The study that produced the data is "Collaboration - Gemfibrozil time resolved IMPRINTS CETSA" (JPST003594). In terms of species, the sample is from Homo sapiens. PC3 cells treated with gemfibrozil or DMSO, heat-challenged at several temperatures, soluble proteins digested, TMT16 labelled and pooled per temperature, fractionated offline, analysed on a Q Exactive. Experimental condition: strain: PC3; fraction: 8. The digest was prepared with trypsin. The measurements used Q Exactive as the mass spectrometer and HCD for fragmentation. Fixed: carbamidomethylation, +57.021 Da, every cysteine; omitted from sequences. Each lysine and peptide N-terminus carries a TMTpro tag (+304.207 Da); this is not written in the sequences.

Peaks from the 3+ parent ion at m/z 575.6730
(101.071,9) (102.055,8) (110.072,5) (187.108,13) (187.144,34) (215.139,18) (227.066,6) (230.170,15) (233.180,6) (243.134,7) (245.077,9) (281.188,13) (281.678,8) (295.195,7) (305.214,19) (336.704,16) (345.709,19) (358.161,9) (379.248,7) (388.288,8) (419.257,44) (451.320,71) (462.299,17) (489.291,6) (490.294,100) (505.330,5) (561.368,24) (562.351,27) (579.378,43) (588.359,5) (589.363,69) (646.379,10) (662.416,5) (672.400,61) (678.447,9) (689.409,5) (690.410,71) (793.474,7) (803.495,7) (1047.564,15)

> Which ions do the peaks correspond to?
y1: 451.320
y2: 579.378
y3: 678.447
y4: 793.474
b1: 419.257
b2: 490.294
b3: 589.363
b4: 690.410
b5: 803.495
b7: 1047.564
y2-NH3: 562.351
y2-NH3(2+): 281.678
b4-H2O: 672.400
a2: 462.299
a3: 561.368
a4: 662.416
int TI-CO: 187.144
int TI: 215.139
int ED-H2O: 227.066
int IE: 243.134
int ED: 245.077
int IED: 358.161
immonium Q: 101.071
immonium E: 102.055
tag ion: 305.214

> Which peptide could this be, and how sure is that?
#1 NAVTIEDVQK (99%)

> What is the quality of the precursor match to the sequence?
Calculated m/z: 575.6728; error: +0.4 ppm.